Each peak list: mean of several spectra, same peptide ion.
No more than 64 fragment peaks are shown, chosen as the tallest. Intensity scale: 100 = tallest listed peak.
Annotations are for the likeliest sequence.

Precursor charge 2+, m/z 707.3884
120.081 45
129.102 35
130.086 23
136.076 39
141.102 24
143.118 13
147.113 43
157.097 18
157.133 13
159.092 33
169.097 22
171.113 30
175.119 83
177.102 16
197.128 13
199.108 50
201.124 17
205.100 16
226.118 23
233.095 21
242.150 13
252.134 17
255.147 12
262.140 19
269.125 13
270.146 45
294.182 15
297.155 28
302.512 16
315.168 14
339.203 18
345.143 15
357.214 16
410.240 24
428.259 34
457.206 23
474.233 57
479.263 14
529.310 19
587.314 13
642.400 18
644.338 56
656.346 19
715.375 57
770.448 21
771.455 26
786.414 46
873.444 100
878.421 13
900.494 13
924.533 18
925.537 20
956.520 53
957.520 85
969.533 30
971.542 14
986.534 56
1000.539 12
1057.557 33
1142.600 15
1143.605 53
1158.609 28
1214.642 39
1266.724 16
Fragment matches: 175.119 = y1 +R | 474.233 = y4 +PSD | 587.314 = y5 +L | 644.338 = y6 +G | 715.375 = y7 +A | 786.414 = y8 +A | 873.444 = y9 +S | 986.534 = y10 +L | 1057.557 = y11 +A | 1158.609 = y12 +T | 357.214 = b4 | 428.259 = b5 +A | 770.448 = b9 | 457.206 = y4-NH3 | 339.203 = b4-H2O | 410.240 = b5-H2O | 242.150 = internal AGL
Rank 1: AAITALSAAGLPSDR
Estimated probability: 99%
Modified residues: none
Chemical formula: C60H104N18O21
Calculated monoisotopic mass: 1412.7623 Da
Explained intensity: 37%
Backbone bonds with an ion: 10 of 14
Species: Escherichia coli

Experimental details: Sample origin: Escherichia coli. The fragmentation method was HCD.